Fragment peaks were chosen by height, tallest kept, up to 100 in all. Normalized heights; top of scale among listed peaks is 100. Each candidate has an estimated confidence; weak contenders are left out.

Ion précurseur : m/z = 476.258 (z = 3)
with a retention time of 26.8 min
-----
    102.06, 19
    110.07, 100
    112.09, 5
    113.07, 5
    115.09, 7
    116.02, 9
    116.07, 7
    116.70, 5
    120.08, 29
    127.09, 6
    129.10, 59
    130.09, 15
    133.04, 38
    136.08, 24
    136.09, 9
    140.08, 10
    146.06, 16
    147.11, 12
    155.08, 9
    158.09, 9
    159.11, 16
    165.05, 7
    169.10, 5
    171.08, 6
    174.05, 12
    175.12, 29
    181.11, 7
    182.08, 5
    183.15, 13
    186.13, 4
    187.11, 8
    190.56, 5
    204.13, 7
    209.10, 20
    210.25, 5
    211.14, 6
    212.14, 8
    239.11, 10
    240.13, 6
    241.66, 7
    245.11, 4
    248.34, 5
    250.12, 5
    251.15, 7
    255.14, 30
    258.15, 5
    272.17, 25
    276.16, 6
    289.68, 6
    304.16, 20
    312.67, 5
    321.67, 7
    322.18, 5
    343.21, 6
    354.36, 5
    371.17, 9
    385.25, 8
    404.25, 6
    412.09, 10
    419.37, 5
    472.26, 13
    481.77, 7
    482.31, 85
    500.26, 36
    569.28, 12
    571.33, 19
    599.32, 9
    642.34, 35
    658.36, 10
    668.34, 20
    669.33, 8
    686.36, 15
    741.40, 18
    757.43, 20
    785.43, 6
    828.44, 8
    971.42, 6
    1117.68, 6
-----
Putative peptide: TRGGQVSVC[Carbamidomethyl]PLPR
Assignment confidence: very high, 99%
Backbone bonds with an ion: 9 of 12
Assigned peaks:
immonium R-NH3: 112.09
immonium C(cam): 133.04
b3^2: 158.09
y1: 175.12
y4^2: 241.66
y2-NH3: 255.14
y2: 272.17
y5^2: 321.67
internal C[Carbamidomethyl]PL: 371.17
y3: 385.25
a5: 472.26
y4: 482.31
b5: 500.26
a6: 571.33
b6: 599.32
y5: 642.34
a7: 658.36
b7-H2O: 668.34
b7-NH3: 669.33
b7: 686.36
y6: 741.40
a8: 757.43
b8: 785.43
y7: 828.44

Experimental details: Taxon: Rattus rattus. Exploratory bottom-up proteomics of rat limb bones to see how post-mortem conditions affect bone protein decay over short forensic timescales. Whole carcasses and excised fleshed limbs were exposed on a plastic surface, and defleshed bones were buried in soil. Samples were retrieved at intervals over 28 weeks, with 0-week controls. Proteins were cut into peptides with trypsin. The measurements were made on Q Exactive HF.